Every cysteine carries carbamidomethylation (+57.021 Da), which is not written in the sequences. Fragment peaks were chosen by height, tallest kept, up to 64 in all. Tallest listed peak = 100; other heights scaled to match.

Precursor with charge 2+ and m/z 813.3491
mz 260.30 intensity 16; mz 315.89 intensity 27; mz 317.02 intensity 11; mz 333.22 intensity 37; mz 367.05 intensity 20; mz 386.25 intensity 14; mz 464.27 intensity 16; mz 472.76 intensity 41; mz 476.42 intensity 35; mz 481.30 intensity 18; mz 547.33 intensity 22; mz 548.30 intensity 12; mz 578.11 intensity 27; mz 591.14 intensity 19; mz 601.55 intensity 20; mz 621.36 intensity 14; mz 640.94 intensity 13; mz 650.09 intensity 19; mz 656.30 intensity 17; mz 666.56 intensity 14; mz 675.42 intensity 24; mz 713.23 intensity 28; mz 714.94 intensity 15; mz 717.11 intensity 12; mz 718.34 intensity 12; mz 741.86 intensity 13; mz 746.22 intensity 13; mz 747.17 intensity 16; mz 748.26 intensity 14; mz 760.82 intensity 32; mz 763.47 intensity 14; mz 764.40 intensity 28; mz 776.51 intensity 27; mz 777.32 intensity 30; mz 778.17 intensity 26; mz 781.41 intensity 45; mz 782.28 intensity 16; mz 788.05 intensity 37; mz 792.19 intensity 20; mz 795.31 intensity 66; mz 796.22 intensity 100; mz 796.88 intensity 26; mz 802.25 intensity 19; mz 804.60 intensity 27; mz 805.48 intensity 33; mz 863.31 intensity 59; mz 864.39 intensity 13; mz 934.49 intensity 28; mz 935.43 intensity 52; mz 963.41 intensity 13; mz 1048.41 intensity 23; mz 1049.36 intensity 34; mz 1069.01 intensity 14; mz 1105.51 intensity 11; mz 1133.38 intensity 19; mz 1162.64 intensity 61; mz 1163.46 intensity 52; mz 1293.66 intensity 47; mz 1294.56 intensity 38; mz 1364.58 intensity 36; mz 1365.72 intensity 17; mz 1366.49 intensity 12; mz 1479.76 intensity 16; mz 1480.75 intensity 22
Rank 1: M(ox)NAMNNASDNASELK
P(correct): 0.95
Modifications: oxidation on M1; Calculated mass: 1624.6821 Da; Precursor error: +0.9 ppm; Bond coverage: 11 of 14; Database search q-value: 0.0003; Taxon: Ceratopteris richardii; Observed mass: 1624.684 Da
Ions assigned:
mz 260.30 intensity 16 y2; mz 315.89 intensity 27 ?; mz 317.02 intensity 11 ?; mz 333.22 intensity 37 b3; mz 367.05 intensity 20 ?; mz 386.25 intensity 14 ?; mz 464.27 intensity 16 b4; mz 472.76 intensity 41 ?; mz 476.42 intensity 35 y4; mz 481.30 intensity 18 ?; mz 547.33 intensity 22 y5; mz 548.30 intensity 12 ?; mz 578.11 intensity 27 b5; mz 591.14 intensity 19 ?; mz 601.55 intensity 20 ?; mz 621.36 intensity 14 ?; mz 640.94 intensity 13 ?; mz 650.09 intensity 19 ?; mz 656.30 intensity 17 ?; mz 666.56 intensity 14 ?; mz 675.42 intensity 24 b6-NH3; mz 713.23 intensity 28 ?; mz 714.94 intensity 15 ?; mz 717.11 intensity 12 ?; mz 718.34 intensity 12 ?; mz 741.86 intensity 13 ?; mz 746.22 intensity 13 b7-NH3; mz 747.17 intensity 16 ?; mz 748.26 intensity 14 ?; mz 760.82 intensity 32 ?; mz 763.47 intensity 14 b7; mz 764.40 intensity 28 ?; mz 776.51 intensity 27 y7; mz 777.32 intensity 30 ?; mz 778.17 intensity 26 ?; mz 781.41 intensity 45 ?; mz 782.28 intensity 16 ?; mz 788.05 intensity 37 ?; mz 792.19 intensity 20 ?; mz 795.31 intensity 66 ?; mz 796.22 intensity 100 ?; mz 796.88 intensity 26 ?; mz 802.25 intensity 19 ?; mz 804.60 intensity 27 p-H2O^2; mz 805.48 intensity 33 ?; mz 863.31 intensity 59 y8; mz 864.39 intensity 13 y8 iso1; mz 934.49 intensity 28 y9; mz 935.43 intensity 52 ?; mz 963.41 intensity 13 ?; mz 1048.41 intensity 23 y10; mz 1049.36 intensity 34 ?; mz 1069.01 intensity 14 ?; mz 1105.51 intensity 11 ?; mz 1133.38 intensity 19 b11-NH3; mz 1162.64 intensity 61 y11; mz 1163.46 intensity 52 y11 iso1; mz 1293.66 intensity 47 y12; mz 1294.56 intensity 38 y12 iso1; mz 1364.58 intensity 36 y13; mz 1365.72 intensity 17 y13 iso1; mz 1366.49 intensity 12 ?; mz 1479.76 intensity 16 b14; mz 1480.75 intensity 22 ?

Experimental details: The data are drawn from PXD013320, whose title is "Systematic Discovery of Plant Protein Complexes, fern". The sample originates from Ceratopteris richardii. Sample conditions: run type: fraction series; material: frond extract; extract: native extract, size exclusion chromatography. Proteolytic enzyme: trypsin. Instrument of acquisition: Orbitrap Fusion. Fragment m/z values are accurate only to about 0.5.